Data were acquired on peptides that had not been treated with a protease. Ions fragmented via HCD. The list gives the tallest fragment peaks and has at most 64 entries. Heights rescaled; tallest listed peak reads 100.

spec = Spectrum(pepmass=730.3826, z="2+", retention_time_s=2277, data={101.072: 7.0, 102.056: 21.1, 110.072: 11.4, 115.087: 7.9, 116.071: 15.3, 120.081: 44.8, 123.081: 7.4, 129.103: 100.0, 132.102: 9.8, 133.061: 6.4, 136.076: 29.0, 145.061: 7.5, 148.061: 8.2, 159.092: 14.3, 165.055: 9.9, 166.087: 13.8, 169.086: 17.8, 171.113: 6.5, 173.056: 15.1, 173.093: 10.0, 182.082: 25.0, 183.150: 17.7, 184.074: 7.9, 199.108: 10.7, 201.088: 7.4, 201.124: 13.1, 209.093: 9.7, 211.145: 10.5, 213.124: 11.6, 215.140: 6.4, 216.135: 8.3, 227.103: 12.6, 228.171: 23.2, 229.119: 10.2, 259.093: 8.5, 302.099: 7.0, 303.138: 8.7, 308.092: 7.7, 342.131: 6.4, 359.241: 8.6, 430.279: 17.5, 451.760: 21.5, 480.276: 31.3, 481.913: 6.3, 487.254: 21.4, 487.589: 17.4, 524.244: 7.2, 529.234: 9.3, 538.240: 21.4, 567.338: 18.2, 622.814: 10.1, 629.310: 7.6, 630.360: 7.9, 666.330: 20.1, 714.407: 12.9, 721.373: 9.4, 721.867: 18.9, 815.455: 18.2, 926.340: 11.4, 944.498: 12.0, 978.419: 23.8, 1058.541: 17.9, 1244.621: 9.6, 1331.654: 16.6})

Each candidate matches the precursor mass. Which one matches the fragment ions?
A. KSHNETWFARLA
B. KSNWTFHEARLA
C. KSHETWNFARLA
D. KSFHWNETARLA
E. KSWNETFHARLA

Result: E, KSWNETFHARLA. Series b and y, matched ions: 8 for A, 9 for B, 8 for C, 8 for D and 13 for E.

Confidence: 99%
Peaks accounted for:
ion	m/z
y3	359.241
y4	430.279
y5	567.338
y6	714.407
y7	815.455
y8	944.498
y9	1058.541
y10	1244.621
y10++	622.814
y11	1331.654
y11++	666.330
b2	216.135
b10++	629.310
b2-NH3	199.108
precursor-H2O++	721.373
precursor-NH3++	721.867
imm. E	102.056
imm. H	110.072
imm. F	120.081
imm. W	159.092